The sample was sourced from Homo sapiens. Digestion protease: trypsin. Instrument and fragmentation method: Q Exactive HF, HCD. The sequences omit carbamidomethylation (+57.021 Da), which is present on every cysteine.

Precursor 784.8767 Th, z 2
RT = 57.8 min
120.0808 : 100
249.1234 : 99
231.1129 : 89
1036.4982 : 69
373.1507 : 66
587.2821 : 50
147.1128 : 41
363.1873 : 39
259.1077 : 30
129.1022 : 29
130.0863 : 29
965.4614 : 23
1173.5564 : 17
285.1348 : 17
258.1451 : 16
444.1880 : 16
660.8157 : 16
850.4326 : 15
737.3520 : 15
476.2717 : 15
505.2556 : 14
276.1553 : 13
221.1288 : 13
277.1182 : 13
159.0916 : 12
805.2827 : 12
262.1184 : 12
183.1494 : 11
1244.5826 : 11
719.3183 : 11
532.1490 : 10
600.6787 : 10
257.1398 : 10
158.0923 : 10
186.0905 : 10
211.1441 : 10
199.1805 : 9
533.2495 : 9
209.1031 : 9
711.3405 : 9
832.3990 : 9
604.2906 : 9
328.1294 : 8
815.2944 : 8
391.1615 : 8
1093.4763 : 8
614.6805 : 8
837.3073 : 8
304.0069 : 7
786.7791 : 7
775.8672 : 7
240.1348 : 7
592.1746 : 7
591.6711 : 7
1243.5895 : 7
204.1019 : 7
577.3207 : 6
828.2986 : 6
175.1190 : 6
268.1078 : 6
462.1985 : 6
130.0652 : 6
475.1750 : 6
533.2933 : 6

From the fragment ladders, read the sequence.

The precursor is at m/z 784.8767, its charge is 2+, and its neutral mass is 1567.739 Da.

With water plus a proton (19.018) as the starting point, the y ladder from the C-terminus reads:
y1 147.1128: +128.0950 = K
y2 276.1553: +129.0425 = E
y3 363.1873: +87.0320 = S
y4 476.2717: +113.0844 = L/I
y5 577.3207: +101.0490 = T
y6 737.3520: +160.0313 = C(+57.02)
y7 850.4326: +113.0806 = L/I
y8 965.4614: +115.0288 = D
y9 1036.4982: +71.0368 = A
y10 1173.5564: +137.0582 = H
Mass difference, last y ion to MH+: 395.19 = a gap, not read here

For the b series, read from the N-terminus and start from a proton (1.007):
b2 249.1234: +248.1161 = a gap, perhaps F + T
b4 533.2495: +284.1261 = a gap, perhaps F + H
b5 604.2906: +71.0411 = A
b6 719.3183: +115.0277 = D
b7 832.3990: +113.0807 = L/I
b9 1093.4763: +261.0773 = a gap, perhaps C(+57.02) + T, or M(+15.99) + N

Joining the ladders at b 249.1234 and y 1173.5564: 147.07 = F

The steps fix <gap 248.1161>FHADLCTLSEK, where a mass stands for residues that they leave open. Mass does not tell L from I, so L stands for either.

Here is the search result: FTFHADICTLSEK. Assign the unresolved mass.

FT accounts for the 248.1161 gap (calc. 248.116).
Peptide mass: 1567.734 Da (calculated).

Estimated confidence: 99%
Annotation:
147.1128	y(1)
276.1553	y(2)
363.1873	y(3)
476.2717	y(4)
577.3207	y(5)
737.3520	y(6)
850.4326	y(7)
965.4614	y(8)
1036.4982	y(9)
1173.5564	y(10)
587.2821	y(10)^2
660.8157	y(11)^2
711.3405	y(12)^2
249.1234	b(2)
533.2495	b(4)
604.2906	b(5)
719.3183	b(6)
832.3990	b(7)
1093.4763	b(9)
129.1022	y(1)-H2O
130.0863	y(1)-NH3
258.1451	y(2)-H2O
231.1129	b(2)-H2O
221.1288	a(2)
505.2556	a(4)
775.8672	prec-H2O^2
209.1031	internal HA
257.1398	internal FH-CO
285.1348	internal FH
462.1985	internal CTLS
120.0808	immonium F